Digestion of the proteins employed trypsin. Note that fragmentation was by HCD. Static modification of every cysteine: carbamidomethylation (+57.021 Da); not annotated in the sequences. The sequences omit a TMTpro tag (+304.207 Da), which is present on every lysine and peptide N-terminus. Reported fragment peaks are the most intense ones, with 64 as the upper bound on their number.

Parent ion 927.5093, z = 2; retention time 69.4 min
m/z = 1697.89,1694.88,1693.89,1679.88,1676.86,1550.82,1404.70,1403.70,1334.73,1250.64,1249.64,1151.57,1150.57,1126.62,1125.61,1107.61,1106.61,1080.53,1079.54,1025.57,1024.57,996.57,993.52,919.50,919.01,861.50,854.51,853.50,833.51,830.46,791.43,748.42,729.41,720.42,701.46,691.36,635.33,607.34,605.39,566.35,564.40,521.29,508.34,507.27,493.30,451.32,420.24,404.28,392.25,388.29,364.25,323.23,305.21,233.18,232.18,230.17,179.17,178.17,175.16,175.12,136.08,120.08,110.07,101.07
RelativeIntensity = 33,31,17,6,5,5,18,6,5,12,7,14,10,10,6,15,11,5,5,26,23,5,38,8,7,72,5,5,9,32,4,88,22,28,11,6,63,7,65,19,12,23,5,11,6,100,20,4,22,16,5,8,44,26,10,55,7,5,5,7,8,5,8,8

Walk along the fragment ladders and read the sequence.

Neutral mass 1853.004 Da (precursor m/z 927.5093, 2+).

y series (read from the C-terminus; start 19.018, water plus a proton):
y1 451.32: +432.30 = K(+304.21)
y2 566.35: +115.03 = D
y3 729.41: +163.06 = Y
y4 830.46: +101.05 = T
y5 993.52: +163.06 = Y
y6 1106.61: +113.09 = L/I
Gap between the last y ion and the whole peptide (MH+): 747.40 = an open gap

For the b series, read from the N-terminus and start from a proton (1.007):
b1 392.25: +391.24 = S with the terminal +304.21
b2 521.29: +129.04 = E
b3 635.33: +114.04 = N
b4 748.42: +113.09 = L/I
b5 861.50: +113.08 = L/I
b6 1024.57: +163.07 = Y
b7 1125.61: +101.04 = T
b9 1403.70: +278.09 = possibly D + Y, or F + M, or M + M(+15.99)
Going from the last b ion to the whole peptide (MH+ minus water): 432.30 = K(+304.21)

matched_peptide = SENLIYTYDK; calculated_mass = 1853.007 Da. Telling L from I takes more than these masses.

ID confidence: almost certain, 99%
What each peak is: 136.08 (imm(Y)), 305.21 (tag ion), 364.25 (a1), 392.25 (b1), 451.32 (y1), 493.30 (a2), 521.29 (b2), 566.35 (y2), 607.34 (a3), 635.33 (b3), 720.42 (a4), 729.41 (y3), 748.42 (b4), 830.46 (y4), 833.51 (a5), 861.50 (b5), 993.52 (y5), 996.57 (a6), 1024.57 (b6), 1025.57 (b6 iso1), 1106.61 (y6), 1107.61 (b7-H2O), 1125.61 (b7), 1403.70 (b9)